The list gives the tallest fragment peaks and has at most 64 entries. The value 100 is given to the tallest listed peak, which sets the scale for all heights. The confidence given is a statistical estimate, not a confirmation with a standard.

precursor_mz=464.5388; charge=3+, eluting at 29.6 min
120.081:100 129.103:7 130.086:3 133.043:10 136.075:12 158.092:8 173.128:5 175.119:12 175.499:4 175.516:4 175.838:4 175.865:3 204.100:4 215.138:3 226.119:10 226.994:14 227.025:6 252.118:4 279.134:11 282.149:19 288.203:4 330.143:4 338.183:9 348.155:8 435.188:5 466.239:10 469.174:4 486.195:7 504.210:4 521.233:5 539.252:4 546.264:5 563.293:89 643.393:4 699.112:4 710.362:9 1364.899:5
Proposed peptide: PSYSSC[Carbamidomethyl]FPQYR
Confidence in the match: near certain
Modified residues: carbamidomethylation on C6; Chemical formula: C62H86N16O19S; Calculated monoisotopic mass: 1390.5976 Da; Share of listed intensity explained: 74%; Backbone bonds with an ion: 7 of 10; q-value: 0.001; Protein: Keratinocyte proline-rich protein (KPRP, Q5T749); Residues: 212-222; Taxon: Homo sapiens; Measured neutral mass: 1390.595 Da; Order not fixed by the main ion series: P1-Y3, S5-C6
Assignments:
120.081 100 immonium F
129.103 7 unassigned
130.086 3 unassigned
133.043 10 immonium C(cam)
136.075 12 immonium Y
158.092 8 y1-NH3
173.128 5 unassigned
175.119 12 y1
175.499 4 unassigned
175.516 4 unassigned
175.838 4 unassigned
175.865 3 unassigned
204.100 4 unassigned
215.138 3 unassigned
226.119 10 int(PQ)
226.994 14 unassigned
227.025 6 unassigned
252.118 4 unassigned
279.134 11 unassigned
282.149 19 y4++
288.203 4 unassigned
330.143 4 b3-H2O
338.183 9 y2
348.155 8 b3
435.188 5 b4
466.239 10 y3
469.174 4 unassigned
486.195 7 unassigned
504.210 4 b5-H2O
521.233 5 unassigned
539.252 4 unassigned
546.264 5 y4-NH3
563.293 89 y4
643.393 4 unassigned
699.112 4 unassigned
710.362 9 y5
1364.899 5 unassigned

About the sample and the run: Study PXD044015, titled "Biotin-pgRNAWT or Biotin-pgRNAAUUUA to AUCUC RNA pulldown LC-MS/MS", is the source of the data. Taxonomy: Homo sapiens. The study looked for host proteins that bind hepatitis B virus pregenomic RNA (pgRNA) and control its nuclear export. Sample details: material: cell lysate; extract: RNA pulldown eluate (biotinylated pgRNA bait). Enzyme: trypsin. Run on Orbitrap Exploris 480, fragmented with HCD.